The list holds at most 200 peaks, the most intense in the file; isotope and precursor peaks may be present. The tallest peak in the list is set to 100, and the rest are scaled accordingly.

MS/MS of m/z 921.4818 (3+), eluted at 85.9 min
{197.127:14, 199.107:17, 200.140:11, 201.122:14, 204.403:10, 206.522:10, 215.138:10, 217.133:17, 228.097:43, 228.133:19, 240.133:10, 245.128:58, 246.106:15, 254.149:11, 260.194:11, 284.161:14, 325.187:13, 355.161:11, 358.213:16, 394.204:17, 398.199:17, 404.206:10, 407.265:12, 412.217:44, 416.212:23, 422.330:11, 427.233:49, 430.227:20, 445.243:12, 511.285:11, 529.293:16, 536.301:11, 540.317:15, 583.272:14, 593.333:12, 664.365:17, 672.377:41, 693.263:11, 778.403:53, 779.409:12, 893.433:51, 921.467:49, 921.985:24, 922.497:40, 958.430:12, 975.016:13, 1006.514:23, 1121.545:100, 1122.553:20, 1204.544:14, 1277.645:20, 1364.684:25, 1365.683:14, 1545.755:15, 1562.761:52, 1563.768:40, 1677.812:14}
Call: AVSSALPFLSINPTSGVDLDNAGEFLK
Certainty: confident
Could also be: none
Modified residues: none | Formula: C124H196N30O41 | Monoisotopic mass: 2761.4174 Da | Precursor error: +2.2 ppm | Share of listed intensity explained: 66% | Cleavages seen: 14 of 26 | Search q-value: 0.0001 | Order not fixed by the main ion series: A1-A5, P7-N12, P13-T14, G16-V17, L26-K27
Labelled peaks: 1121.545 = y10, 245.128 = PF internal, 778.403 = y7, 1562.761 = y15, 893.433 = y8, 412.217 = SINP internal, 228.097 = SSA-H2O internal, 1563.768 = y15 isotope, 1364.684 = y13, 1006.514 = y9, 416.212 = b5, 1122.553 = y10 isotope, 1277.645 = y12, 228.133 = IN internal, 398.199 = b5-H2O, 217.133 = PF-CO internal, 199.107 = PT internal, 664.365 = y6, 529.293 = b6, 358.213 = LPF internal, 1545.755 = y15-NH3, 246.106 = SSA internal, 201.122 = LS internal, 1365.683 = y13 isotope, 325.187 = INP internal, 445.243 = PFLS internal, 407.265 = y3, 593.333 = y5, 779.409 = y7 isotope, 511.285 = b6-H2O, 200.140 = IN-CO internal, 536.301 = y4, 260.194 = y2, 240.133 = b3-H2O

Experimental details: Source species: Phaeodactylum tricornutum. Digest: trypsin. Instrument used: Q Exactive Plus.